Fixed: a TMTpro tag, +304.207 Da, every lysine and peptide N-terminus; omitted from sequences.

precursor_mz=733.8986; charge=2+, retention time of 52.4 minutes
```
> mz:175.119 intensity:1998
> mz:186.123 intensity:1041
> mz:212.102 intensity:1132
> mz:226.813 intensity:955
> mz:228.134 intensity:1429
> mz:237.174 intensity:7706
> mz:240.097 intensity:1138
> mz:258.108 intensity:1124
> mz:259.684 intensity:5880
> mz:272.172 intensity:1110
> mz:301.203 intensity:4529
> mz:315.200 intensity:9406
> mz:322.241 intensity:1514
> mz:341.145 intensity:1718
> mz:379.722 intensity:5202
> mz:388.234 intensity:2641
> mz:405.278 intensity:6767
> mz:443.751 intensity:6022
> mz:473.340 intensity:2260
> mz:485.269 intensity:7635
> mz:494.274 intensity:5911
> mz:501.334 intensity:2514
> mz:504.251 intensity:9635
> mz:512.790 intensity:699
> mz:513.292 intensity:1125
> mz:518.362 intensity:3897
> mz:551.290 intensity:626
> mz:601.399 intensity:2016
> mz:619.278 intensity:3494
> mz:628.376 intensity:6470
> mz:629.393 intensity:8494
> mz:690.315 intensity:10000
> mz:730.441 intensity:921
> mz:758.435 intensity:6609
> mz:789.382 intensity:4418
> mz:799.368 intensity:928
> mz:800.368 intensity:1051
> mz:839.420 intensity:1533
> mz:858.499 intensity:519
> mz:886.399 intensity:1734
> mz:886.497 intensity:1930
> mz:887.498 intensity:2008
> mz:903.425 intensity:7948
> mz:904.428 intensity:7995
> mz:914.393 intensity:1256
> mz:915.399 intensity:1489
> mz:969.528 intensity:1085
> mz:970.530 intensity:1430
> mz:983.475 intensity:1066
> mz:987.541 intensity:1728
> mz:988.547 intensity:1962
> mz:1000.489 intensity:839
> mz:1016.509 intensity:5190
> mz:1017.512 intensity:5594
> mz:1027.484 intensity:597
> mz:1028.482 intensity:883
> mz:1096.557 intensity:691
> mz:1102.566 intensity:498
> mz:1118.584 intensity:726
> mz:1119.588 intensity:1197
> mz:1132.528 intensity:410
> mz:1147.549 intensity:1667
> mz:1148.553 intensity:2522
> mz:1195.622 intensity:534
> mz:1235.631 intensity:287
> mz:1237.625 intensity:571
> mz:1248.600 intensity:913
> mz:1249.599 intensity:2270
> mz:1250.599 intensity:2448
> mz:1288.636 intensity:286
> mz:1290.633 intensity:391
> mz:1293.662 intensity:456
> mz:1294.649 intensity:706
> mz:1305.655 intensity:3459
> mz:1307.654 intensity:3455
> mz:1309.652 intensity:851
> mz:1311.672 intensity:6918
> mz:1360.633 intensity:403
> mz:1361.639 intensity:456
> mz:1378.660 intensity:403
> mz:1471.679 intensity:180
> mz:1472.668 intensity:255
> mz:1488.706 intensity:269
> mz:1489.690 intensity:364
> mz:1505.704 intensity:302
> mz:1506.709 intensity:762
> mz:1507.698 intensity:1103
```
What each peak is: 175.119 is y1 | 272.172 is y2 | 628.376 is y6 | 839.420 is b5 | 983.475 is b7 | 1096.557 is b8 | 1195.622 is b9
Best candidate: GYQADGSLVPR (prob. 90%)
PTMs: only the fixed ones | Theoretical neutral mass: 1465.7850 Da | Intensity explained: 6% | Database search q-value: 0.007 | Observed mass: 1465.783 Da

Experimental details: Proteins were digested with trypsin. Acquisition instrument: Orbitrap Fusion Lumos.